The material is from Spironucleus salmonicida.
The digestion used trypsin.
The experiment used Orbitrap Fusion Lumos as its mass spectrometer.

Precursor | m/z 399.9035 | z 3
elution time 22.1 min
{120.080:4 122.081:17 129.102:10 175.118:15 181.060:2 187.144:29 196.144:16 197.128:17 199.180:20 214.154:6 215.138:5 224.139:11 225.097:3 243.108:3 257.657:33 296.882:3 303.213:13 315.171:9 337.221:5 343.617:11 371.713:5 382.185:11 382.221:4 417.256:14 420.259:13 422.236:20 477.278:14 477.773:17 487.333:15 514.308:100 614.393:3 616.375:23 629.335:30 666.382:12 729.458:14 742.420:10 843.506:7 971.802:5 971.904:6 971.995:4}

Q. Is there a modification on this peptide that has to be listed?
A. None to report.

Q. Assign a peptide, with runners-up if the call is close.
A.
1. QLLTIDPNKR	high, 99%

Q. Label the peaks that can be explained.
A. {"175.118": "y1", "187.144": "int. LT-CO", "197.128": "int. LT-H2O", "214.154": "a2", "215.138": "int. LT", "224.139": "b2-H2O", "257.657": "y4(2+)", "303.213": "y2", "315.171": "y5(2+)", "337.221": "b3-H2O", "371.713": "y6(2+)", "417.256": "y3", "422.236": "y7(2+)", "514.308": "y4", "629.335": "y5", "666.382": "b6-H2O", "742.420": "y6"}

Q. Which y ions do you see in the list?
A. y1, y2, y3, y4, y5, y6 and y7.

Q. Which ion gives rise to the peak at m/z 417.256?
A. Identity of m/z 417.256: y3 - the last 3 residues (NKR), charge 1+.

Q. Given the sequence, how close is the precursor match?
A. The calculated m/z equals 399.9032; accordingly, the error equals +0.8 ppm.